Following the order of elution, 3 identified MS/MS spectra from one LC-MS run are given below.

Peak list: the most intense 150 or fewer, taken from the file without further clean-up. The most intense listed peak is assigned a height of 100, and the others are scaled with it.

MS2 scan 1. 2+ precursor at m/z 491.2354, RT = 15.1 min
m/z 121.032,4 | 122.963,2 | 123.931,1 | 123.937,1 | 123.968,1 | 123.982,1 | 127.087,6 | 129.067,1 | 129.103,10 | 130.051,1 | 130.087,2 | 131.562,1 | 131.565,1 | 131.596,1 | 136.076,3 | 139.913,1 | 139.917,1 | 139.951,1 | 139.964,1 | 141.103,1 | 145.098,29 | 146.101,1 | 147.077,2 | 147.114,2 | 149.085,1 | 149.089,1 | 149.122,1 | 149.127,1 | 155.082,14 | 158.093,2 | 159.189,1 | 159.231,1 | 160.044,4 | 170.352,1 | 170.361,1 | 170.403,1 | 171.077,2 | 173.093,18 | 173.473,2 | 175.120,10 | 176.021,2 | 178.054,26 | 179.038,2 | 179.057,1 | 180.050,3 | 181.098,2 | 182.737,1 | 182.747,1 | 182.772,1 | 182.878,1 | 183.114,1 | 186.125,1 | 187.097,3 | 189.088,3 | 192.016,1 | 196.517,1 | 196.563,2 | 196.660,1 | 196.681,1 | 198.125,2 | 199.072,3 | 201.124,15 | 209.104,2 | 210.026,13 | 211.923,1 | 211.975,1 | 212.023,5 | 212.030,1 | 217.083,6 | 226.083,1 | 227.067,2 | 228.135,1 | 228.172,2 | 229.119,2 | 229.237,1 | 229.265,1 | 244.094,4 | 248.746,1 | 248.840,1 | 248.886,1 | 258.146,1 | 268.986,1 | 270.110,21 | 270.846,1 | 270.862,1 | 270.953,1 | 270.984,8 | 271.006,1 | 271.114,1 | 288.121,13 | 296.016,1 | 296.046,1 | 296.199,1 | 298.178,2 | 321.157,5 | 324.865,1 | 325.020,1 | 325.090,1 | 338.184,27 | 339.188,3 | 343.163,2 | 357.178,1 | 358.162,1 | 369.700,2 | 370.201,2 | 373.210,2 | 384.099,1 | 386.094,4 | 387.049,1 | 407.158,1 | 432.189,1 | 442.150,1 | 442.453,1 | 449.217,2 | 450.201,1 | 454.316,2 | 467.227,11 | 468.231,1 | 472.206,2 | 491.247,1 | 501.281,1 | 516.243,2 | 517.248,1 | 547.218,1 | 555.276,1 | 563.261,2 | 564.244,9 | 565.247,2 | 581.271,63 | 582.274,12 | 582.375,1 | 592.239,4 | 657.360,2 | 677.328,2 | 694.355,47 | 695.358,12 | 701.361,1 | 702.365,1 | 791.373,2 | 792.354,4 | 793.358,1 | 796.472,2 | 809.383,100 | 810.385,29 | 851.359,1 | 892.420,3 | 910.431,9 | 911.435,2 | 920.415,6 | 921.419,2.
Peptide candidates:
* ATDINEYR, 99%
Protein: Putative sorbitol dehydrogenase (gutB, Q1Q2R9) | Position in protein: 190-197 | Neutral mass: 980.456 Da
Peaks accounted for: y1+ = 175.12, y2+ = 338.18, y3+ = 467.23, y4+ = 581.27, y5+ = 694.36, y6+ = 809.38, y7+ = 910.43, b2+ = 173.09, b3+ = 288.12, y1-NH3+ = 158.09, y2-NH3+ = 321.16, y3-H2O+ = 449.22, y3-NH3+ = 450.20, y4-H2O+ = 563.26, y4-NH3+ = 564.24, y5-NH3+ = 677.33, y6-H2O+ = 791.37, y6-NH3+ = 792.35, y7-H2O+ = 892.42, b2-H2O+ = 155.08, b3-H2O+ = 270.11, a2+ = 145.10, internal TD-CO = 189.09, internal TD-H2O = 199.07, internal DI-CO = 201.12, internal TD = 217.08, internal NE-H2O = 226.08, internal IN = 228.14, internal DI = 229.12, internal NE = 244.09, internal DIN = 343.16, internal INE = 357.18, internal NEY = 407.16, internal DINE = 472.21, immonium Y = 136.08, a2+ isotope = 146.10, y2+ isotope = 339.19, y3+ isotope = 468.23, y4-NH3+ isotope = 565.25, y4+ isotope = 582.27, y5+ isotope = 695.36, y6-NH3+ isotope = 793.36, y6+ isotope = 810.39, y7+ isotope = 911.44

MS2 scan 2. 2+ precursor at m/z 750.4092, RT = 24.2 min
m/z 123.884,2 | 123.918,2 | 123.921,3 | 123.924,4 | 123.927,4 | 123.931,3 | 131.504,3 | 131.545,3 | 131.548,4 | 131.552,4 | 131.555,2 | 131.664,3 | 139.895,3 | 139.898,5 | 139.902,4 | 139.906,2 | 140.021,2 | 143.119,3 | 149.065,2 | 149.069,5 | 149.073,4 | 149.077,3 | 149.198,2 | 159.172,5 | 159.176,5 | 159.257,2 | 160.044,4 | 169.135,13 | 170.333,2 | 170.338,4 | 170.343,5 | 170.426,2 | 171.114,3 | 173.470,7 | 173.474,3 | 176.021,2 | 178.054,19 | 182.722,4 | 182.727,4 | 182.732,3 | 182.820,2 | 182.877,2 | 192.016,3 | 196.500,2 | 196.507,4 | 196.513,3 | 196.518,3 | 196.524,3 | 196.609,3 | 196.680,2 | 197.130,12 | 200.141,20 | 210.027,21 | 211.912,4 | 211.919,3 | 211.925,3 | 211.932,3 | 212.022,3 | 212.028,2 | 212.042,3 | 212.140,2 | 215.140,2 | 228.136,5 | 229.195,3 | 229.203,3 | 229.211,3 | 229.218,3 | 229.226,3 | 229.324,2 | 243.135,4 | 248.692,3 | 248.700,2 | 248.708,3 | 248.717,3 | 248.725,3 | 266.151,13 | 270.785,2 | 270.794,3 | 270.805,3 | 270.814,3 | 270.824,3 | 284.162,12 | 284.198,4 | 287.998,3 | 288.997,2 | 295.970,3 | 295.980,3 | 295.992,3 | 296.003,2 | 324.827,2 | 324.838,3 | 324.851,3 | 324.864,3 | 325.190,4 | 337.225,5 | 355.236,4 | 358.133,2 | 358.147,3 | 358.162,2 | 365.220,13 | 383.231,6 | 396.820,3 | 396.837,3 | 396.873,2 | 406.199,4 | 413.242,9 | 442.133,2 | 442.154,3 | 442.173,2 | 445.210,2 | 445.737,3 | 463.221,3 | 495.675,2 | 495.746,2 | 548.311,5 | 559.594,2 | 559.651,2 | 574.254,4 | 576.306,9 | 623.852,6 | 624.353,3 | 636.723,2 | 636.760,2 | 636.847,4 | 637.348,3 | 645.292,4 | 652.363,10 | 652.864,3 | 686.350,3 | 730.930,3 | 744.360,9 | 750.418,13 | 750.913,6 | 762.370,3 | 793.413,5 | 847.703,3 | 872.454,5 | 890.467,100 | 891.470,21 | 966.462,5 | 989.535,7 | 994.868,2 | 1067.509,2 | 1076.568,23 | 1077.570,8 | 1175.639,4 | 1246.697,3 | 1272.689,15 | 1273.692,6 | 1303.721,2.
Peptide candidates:
* NLPVSVPPSYEAVK, 90%
Protein: Threonine synthase (KsCSTR_15440, Q1Q1K9) | Position in protein: 420-433 | Neutral mass: 1498.804 Da
Peaks accounted for: y7+ = 793.41, y8+ = 890.47, y8++ = 445.74, y9+ = 989.54, y10+ = 1076.57, y11+ = 1175.64, y12+ = 1272.69, y12++ = 636.85, b2+ = 228.14, b3+ = 325.19, y8-H2O+ = 872.45, a2+ = 200.14, precursor++ = 750.42, internal PVS-H2O = 266.15, internal PVS = 284.16, internal PVSV = 383.23, internal PPSY = 445.21, internal YEAV = 463.22, internal PPSYE = 574.25, internal PPSYEA = 645.29, y12++ isotope = 637.35, precursor++ isotope = 750.91, y8+ isotope = 891.47, y10+ isotope = 1077.57, y12+ isotope = 1273.69

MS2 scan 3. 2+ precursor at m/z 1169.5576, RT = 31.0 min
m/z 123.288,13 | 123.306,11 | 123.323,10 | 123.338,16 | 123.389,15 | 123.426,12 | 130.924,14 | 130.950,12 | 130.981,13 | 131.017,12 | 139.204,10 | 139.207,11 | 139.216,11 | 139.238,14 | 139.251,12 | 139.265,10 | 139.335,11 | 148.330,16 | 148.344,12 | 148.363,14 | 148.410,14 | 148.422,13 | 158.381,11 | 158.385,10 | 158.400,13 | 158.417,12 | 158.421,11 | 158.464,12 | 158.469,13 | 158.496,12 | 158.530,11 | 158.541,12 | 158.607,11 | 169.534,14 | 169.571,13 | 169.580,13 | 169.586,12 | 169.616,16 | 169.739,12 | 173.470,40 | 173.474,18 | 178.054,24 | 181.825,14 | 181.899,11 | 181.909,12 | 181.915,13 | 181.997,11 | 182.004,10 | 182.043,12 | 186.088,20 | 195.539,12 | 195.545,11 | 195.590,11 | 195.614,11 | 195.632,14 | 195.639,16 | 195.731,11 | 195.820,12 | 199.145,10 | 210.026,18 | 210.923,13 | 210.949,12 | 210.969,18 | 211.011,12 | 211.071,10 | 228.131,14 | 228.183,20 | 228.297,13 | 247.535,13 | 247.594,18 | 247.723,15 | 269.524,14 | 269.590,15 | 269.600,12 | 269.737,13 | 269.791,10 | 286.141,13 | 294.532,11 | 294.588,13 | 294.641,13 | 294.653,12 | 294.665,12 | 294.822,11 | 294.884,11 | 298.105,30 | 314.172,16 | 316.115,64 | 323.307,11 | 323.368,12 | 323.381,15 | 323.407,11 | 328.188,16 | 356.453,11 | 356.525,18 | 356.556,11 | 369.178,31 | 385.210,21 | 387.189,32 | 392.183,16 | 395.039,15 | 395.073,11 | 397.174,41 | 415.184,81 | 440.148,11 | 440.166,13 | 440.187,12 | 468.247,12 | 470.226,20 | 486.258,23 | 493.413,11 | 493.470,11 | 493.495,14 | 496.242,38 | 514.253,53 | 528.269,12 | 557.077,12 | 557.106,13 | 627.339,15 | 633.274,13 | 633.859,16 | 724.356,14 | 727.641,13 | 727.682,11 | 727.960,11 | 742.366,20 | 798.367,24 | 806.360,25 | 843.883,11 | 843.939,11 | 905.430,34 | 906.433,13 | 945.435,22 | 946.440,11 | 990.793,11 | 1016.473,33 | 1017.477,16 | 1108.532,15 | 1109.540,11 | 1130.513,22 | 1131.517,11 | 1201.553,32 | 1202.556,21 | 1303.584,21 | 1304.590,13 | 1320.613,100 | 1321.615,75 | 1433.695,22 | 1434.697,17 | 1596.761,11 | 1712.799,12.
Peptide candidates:
* EADVVLDYLPDEKVNDFANAT, 90%
Protein: Dissimilatory sulfite reductase (Desulfoviridin), alpha and beta subunits (asrC, Q1Q5M8) | Position in protein: 239-259 | Neutral mass: 2337.101 Da
Peaks accounted for: y10+ = 1108.53, y12+ = 1320.61, y13+ = 1433.70, y14+ = 1596.76, b3+ = 316.12, b4+ = 415.18, b5+ = 514.25, b6+ = 627.34, b7+ = 742.37, b8+ = 905.43, y12-NH3+ = 1303.58, b3-H2O+ = 298.11, b4-H2O+ = 397.17, b5-H2O+ = 496.24, b7-H2O+ = 724.36, a4+ = 387.19, a5+ = 486.26, internal ADV = 286.14, internal DVV = 314.17, internal VLD = 328.19, internal ADVV = 385.21, internal LDY = 392.18, internal PDEK = 470.23, b8+ isotope = 906.43, y10+ isotope = 1109.54, y12-NH3+ isotope = 1304.59, y12+ isotope = 1321.62, y13+ isotope = 1434.70

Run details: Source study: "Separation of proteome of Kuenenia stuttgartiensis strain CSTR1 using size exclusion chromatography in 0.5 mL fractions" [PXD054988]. The specimen is from Candidatus Kuenenia stuttgartensis. The sample: run type: fraction series; strain: CSTR1; material: cell extract; extract: size exclusion fraction F17 (0.5 mL); fraction: F17. Peptides were generated by digestion with trypsin. Run on Orbitrap Fusion, fragmented with HCD.